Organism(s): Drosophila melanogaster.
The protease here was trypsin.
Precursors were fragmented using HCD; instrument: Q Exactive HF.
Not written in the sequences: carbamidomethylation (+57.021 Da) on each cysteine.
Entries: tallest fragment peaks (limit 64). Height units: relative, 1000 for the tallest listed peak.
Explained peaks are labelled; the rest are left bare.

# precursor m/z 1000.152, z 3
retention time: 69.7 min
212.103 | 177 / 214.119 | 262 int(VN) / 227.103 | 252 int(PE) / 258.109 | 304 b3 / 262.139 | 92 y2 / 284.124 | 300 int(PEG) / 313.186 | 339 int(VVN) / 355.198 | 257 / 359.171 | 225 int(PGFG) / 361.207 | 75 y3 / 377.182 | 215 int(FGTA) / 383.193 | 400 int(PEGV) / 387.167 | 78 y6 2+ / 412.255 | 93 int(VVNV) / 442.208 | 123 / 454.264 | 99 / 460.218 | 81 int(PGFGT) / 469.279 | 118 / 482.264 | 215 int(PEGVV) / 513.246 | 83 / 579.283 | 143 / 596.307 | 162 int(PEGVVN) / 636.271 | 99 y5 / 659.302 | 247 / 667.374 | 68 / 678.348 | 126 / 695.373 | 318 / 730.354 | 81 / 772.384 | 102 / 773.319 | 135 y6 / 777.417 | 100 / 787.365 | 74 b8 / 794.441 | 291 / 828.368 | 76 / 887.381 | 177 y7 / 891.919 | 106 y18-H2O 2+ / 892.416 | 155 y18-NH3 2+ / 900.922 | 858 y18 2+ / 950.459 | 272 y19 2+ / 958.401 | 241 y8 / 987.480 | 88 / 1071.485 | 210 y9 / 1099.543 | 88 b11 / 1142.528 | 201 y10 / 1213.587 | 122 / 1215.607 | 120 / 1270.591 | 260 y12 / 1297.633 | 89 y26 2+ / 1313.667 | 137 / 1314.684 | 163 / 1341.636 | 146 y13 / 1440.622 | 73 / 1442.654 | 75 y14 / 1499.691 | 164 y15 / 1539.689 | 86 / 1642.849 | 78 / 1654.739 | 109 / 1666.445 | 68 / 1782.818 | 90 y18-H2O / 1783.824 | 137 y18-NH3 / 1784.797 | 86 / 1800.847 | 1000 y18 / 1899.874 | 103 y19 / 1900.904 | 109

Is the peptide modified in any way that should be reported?
The answer is no.

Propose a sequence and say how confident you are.
EAGFPEGVVNVVPGFGTAGAALANHCDVDK (high)

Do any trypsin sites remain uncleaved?
No, none.

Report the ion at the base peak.
m/z 1800.847, ion y18, the last 18 residues (PGFGTAGAALANHCDVDK), charge 1+.

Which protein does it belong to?
aldehyde dehydrogenase (NAD(+)) (Q4QPQ0), residues 273 to 302 (shared; other genes: 1).